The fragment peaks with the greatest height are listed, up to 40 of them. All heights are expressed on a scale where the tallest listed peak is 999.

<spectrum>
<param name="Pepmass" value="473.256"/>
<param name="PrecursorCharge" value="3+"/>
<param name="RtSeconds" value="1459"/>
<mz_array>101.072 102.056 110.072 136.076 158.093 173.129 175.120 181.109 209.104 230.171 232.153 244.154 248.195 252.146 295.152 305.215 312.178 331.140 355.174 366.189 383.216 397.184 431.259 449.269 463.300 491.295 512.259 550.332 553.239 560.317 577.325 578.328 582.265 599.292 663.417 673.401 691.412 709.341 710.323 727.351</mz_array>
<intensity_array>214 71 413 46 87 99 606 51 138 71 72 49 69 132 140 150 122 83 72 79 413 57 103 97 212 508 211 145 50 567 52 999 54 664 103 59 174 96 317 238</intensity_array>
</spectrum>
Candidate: (+304.21)-WSLQSEAHR [0.99]
PTMs: a TMTpro tag on the N-terminus | Intensity explained: 88% | Backbone bonds with an ion: 8 of 8 | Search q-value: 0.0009 | Protein match: Fascin (Fscn1, Q61553) | Protein positions: 101-109 | Species: Mus musculus
Fragment ions:
578.328	b2
599.292	y5
175.120	y1
560.317	b2-H2O
491.295	b1
110.072	imm H
383.216	y3
710.323	y6-NH3
727.351	y6
101.072	imm Q
463.300	a1
512.259	y4
691.412	b3
305.215	intact tag
550.332	a2
295.152	y2-NH3
209.104	int. AH
312.178	y2
663.417	a3
709.341	y6-H2O
158.093	y1-NH3
366.189	y3-NH3
355.174	y6-H2O++
102.056	imm E
673.401	b3-H2O
582.265	y5-NH3
181.109	int. AH-CO

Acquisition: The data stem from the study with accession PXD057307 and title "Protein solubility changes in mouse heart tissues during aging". Sample source (organism): Mus musculus. Sample conditions: material: heart tissue; fraction: 40. The peptides result from digestion with trypsin. Recorded with HCD fragmentation (instrument: Q Exactive HF).